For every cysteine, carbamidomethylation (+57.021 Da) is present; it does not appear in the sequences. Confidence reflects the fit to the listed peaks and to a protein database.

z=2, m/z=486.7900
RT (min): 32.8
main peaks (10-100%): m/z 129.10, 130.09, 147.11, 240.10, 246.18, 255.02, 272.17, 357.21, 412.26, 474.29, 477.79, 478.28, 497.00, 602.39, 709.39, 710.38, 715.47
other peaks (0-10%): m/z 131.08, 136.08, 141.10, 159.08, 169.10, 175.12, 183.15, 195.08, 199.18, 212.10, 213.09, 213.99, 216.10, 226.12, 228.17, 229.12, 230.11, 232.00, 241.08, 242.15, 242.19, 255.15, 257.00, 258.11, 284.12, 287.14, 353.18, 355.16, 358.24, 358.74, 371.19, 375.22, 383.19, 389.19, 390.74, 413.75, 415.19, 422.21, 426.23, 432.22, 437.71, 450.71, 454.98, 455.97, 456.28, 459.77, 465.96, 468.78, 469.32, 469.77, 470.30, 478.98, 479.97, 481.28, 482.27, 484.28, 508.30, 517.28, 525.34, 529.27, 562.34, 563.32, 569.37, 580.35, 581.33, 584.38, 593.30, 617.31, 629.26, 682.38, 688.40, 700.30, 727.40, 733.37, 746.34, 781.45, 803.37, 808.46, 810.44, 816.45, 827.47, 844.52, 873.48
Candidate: QEIKVEVK
P(correct): 99%
Also possible: n/a
PTMs: none
Calculated monoisotopic mass: 971.5651 Da
Share of listed intensity explained: 61%
Bonds covered: 7 of 7
Species: Homo sapiens
Measured neutral mass: 971.565 Da
Identified fragments: 147.11 y1+; 246.18 y2+; 375.22 y3+; 474.29 y4+; 602.39 y5+; 715.47 y6+; 358.24 y6++; 844.52 y7+; 258.11 b2+; 371.19 b3+; 727.40 b6+; 129.10 y1-H2O+; 130.09 y1-NH3+; 228.17 y2-H2O+; 357.21 y3-H2O+; 456.28 y4-H2O+; 584.38 y5-H2O+; 240.10 b2-H2O+; 241.08 b2-NH3+; 353.18 b3-H2O+; 481.28 b4-H2O+; 482.27 b4-NH3+; 580.35 b5-H2O+; 581.33 b5-NH3+; 709.39 b6-H2O+; 710.38 b6-NH3+; 808.46 b7-H2O+; 230.11 a2+; 477.79 parent-H2O++; 478.28 parent-NH3++; 229.12 int(VE); 242.19 int(IK); 470.30 int(EIKV)

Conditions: Source species: Homo sapiens. Digestion enzyme: trypsin. Ion dissociation was performed by HCD.